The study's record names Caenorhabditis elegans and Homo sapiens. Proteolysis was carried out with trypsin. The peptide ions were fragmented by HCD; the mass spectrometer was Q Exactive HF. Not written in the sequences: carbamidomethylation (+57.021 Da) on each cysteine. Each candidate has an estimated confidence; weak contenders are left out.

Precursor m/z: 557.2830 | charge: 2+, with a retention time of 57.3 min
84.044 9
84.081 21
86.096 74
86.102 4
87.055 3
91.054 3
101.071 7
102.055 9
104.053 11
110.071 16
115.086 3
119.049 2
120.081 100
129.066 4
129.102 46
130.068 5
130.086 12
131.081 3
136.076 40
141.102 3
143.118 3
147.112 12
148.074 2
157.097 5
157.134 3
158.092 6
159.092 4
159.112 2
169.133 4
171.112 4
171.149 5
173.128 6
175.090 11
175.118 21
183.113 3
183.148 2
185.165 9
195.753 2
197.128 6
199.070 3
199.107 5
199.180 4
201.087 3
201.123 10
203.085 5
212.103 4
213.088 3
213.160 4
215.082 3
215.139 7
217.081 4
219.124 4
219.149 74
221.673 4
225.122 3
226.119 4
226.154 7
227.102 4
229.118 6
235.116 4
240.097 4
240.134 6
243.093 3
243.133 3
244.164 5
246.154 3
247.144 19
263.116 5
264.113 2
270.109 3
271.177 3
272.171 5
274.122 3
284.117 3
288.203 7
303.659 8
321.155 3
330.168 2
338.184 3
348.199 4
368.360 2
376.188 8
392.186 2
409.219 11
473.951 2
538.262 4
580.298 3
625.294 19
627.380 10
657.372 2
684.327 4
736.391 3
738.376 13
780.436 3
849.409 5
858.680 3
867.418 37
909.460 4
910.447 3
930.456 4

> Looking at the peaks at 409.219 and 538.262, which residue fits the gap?
Taking the difference yields 129.043, in agreement with glutamate (E), residue mass 129.043.

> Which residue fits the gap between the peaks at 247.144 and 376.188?
That is a gap of 129.044, so it matches glutamate (E) (residue mass 129.043).

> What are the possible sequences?
FVELSEAYR (secure, 99%)

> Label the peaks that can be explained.
m/z 175.118: y1
m/z 338.184: y2
m/z 409.219: y3
m/z 538.262: y4
m/z 625.294: y5
m/z 738.376: y6
m/z 867.418: y7
m/z 247.144: b2
m/z 376.188: b3
m/z 158.092: y1-17
m/z 321.155: y2-17
m/z 849.409: y7-18
m/z 219.149: a2
m/z 173.128: int(LS-28)
m/z 183.113: int(LS-18)
m/z 199.070: int(SE-18)
m/z 201.087: int(EA)
m/z 201.123: int(LS)
m/z 215.139: int(EL-28)
m/z 217.081: int(SE)
m/z 225.122: int(EL-18)
m/z 229.118: int(VE)
m/z 243.133: int(EL)
m/z 330.168: int(ELS)
m/z 84.044: E-18 immonium
m/z 86.096: L/I immonium
m/z 102.055: E immonium
m/z 120.081: F immonium
m/z 136.076: Y immonium

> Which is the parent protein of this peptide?
DnaJ homolog subfamily C member 4 (DNAJC4, Q9NNZ3, Homo sapiens), residues 76 to 84.

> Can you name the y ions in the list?
y1, y2, y3, y4, y5, y6 and y7.

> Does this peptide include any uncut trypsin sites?
None were missed.